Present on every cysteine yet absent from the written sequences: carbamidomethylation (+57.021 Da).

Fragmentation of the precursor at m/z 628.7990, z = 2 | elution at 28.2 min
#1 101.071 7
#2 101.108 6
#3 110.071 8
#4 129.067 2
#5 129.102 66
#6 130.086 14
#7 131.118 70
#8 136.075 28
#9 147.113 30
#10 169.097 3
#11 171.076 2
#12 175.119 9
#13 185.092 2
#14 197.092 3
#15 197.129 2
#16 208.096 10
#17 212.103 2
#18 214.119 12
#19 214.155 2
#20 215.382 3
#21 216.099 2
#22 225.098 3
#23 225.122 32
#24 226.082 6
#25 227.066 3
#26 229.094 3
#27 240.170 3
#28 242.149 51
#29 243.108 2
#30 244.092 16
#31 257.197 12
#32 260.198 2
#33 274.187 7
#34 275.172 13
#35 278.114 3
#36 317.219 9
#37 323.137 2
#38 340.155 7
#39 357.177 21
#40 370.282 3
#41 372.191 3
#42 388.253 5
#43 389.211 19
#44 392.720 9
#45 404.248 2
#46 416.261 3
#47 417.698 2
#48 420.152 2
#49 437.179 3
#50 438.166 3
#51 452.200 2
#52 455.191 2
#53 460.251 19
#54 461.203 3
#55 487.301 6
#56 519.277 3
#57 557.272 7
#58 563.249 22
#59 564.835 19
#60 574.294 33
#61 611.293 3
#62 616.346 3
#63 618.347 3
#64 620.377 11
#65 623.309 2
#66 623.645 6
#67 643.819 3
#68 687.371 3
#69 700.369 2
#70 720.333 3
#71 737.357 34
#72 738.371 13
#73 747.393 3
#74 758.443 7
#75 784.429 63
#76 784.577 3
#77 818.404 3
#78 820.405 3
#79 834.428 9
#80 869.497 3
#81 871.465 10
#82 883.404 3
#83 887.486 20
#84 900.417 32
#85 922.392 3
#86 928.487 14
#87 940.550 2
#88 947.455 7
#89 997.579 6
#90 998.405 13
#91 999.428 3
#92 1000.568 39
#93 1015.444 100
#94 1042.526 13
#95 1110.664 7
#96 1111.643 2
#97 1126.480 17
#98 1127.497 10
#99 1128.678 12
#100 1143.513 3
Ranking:
1) LQDYYNANGAK (prob. 99%)
Elemental formula: C55H81N15O19 | Backbone bonds with an ion: 9 of 10 | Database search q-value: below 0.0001 | Source protein: Glucose-6-phosphate isomerase (100115189, A0A7M6UW58) | Organism: Nasonia vitripennis
Identified fragments:
101.071	immonium Q
101.108	immonium K
129.067	GA internal
129.102	y1-H2O
130.086	y1-NH3
136.075	immonium Y
147.113	y1
214.155	a2
216.099	QD-CO internal
225.122	b2-NH3
242.149	b2
243.108	ANG internal
244.092	QD internal
275.172	y3
278.114	YN internal
340.155	b3-NH3
357.177	b3
372.191	y4-NH3
389.211	y4
460.251	y5
557.272	y6-NH3
563.249	y10-H2O 2+
574.294	y6
720.333	y7-NH3
737.357	y7
883.404	y8-NH3
900.417	y8
998.405	y9-NH3
1015.444	y9
1126.480	y10-NH3
1143.513	y10
Looks chimeric with: KKLEQEIAGLK (2+), giving b2 257.197, y2 260.198, y3 317.219, b3 370.282, y4 388.253, y7 758.443, y8 887.486, b8 940.550, y9 1000.568

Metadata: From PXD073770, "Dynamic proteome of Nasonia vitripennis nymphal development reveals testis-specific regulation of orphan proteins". This one is from Nasonia vitripennis. Proteins were cut into peptides with trypsin. Instrument: Q Exactive HF.